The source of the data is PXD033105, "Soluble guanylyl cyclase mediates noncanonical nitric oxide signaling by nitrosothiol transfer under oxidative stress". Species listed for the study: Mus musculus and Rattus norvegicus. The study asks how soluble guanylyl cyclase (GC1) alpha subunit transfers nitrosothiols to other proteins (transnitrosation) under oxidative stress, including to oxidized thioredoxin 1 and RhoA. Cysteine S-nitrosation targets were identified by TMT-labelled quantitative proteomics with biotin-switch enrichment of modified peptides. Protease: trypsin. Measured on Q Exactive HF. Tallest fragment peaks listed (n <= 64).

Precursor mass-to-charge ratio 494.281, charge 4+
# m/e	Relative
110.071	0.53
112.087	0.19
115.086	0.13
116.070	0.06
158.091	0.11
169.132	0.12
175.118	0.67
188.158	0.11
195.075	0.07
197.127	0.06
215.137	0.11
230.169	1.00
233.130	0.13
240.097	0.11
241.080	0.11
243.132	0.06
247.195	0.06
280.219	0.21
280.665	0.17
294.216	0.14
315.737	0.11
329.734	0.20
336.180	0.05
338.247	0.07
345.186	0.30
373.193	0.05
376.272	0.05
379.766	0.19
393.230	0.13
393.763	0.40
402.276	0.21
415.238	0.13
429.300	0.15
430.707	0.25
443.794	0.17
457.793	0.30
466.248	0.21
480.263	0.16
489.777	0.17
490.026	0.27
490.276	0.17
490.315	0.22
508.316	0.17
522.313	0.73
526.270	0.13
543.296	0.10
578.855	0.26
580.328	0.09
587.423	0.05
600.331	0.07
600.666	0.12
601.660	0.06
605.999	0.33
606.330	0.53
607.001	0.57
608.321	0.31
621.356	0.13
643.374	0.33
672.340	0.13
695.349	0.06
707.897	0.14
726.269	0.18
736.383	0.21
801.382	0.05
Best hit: [+229.1629]-K[+229.1629]AQQELEEQTRR
Estimated confidence: 0.99
Modified residues: a TMT 6/10/11-plex tag on the N-terminus and a TMT 6/10/11-plex tag on K1
Calculated monoisotopic mass: 1973.1060 Da
Intensity explained: 50%
Bonds covered: 9 of 11
Peak identities: 175.118 is y1; 280.665 is y4^2; 345.186 is y5^2; 466.248 is y7^2; 587.423 is b1; 294.216 is b1^2; 329.734 is b2^2; 393.763 is b3^2; 457.793 is b4^2; 522.313 is b5^2; 578.855 is b6^2; 643.374 is b7^2; 707.897 is b8^2; 600.666 is b11^3; 158.091 is y1-17; 415.238 is y3-17; 543.296 is y4-17; 672.340 is y5-17; 336.180 is y5-18^2; 801.382 is y6-17; 489.777 is p-18^4; 490.026 is p-17^4; 112.087 is imm(R-17); 230.169 is whole tag; 490.276 is p-17^4+i